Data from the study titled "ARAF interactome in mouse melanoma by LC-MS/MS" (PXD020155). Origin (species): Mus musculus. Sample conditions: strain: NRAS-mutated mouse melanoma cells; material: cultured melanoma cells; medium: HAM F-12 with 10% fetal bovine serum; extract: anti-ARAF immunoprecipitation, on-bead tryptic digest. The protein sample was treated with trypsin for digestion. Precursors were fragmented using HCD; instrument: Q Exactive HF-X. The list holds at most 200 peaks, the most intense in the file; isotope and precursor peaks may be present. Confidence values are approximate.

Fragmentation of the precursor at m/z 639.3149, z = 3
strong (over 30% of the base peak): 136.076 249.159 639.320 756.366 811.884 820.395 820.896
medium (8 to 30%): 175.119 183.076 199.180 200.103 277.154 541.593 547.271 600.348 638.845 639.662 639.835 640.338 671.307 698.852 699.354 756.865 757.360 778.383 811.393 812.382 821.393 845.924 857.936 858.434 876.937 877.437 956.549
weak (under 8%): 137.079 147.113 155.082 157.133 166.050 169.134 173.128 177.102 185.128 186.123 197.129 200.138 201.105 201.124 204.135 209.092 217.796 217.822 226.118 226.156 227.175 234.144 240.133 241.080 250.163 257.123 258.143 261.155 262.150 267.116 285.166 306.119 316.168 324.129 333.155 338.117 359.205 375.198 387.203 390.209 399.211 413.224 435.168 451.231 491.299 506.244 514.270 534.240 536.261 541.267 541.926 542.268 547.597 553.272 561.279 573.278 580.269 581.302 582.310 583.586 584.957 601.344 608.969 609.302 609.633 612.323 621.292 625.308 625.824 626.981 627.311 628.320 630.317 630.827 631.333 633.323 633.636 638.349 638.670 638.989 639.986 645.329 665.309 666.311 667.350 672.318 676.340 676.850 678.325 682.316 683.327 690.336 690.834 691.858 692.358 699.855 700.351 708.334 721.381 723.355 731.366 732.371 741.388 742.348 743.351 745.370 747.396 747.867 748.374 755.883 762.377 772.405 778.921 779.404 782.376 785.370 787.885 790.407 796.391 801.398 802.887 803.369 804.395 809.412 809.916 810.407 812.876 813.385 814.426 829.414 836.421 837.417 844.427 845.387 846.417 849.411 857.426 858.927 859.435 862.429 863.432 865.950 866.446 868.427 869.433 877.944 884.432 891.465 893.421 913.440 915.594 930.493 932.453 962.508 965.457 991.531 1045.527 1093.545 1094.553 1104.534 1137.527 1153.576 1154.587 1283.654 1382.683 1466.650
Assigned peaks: 175.12 [y1], 451.23 [y3], 226.12 [y3 2+], 580.27 [y4], 708.33 [y5], 836.42 [y6], 698.85 [y10 2+], 756.37 [y11 2+], 820.40 [y12 2+], 876.94 [y13 2+], 584.96 [y13 3+], 277.15 [b2], 1104.53 [y8-NH3], 690.34 [y10-NH3 2+], 811.39 [y12-H2O 2+], 811.88 [y12-NH3 2+], 868.43 [y13-NH3 2+], 387.20 [b3-H2O], 249.16 [a2], 633.64 [p-NH3 3+], 240.13 [EK-H2O internal], 258.14 [EK internal], 285.17 [QR internal], 561.28 [FQRE internal], 136.08 [imm Y], 137.08 [imm Y iso1], 250.16 [a2 iso1], 690.83 [y10-NH3 2+ iso1], 699.35 [y10 2+ iso1], 699.86 [y10 2+ iso2], 700.35 [y10 2+ iso3], 756.87 [y11 2+ iso1], 757.36 [y11 2+ iso2], 812.38 [y12-NH3 2+ iso1], 820.90 [y12 2+ iso1], 821.39 [y12 2+ iso2], 837.42 [y6 iso1], 877.44 [y13 2+ iso1], 877.94 [y13 2+ iso2]
Best match: YIQDFQREKQEFER
Confidence: high
Mods: none | Formula: C85H126N24O27 | Calculated monoisotopic mass: 1914.9224 Da | Mass error: +0.2 ppm | Explained intensity: 44% | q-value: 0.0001 | Taxon: Mus musculus | Measured neutral mass: 1914.923 Da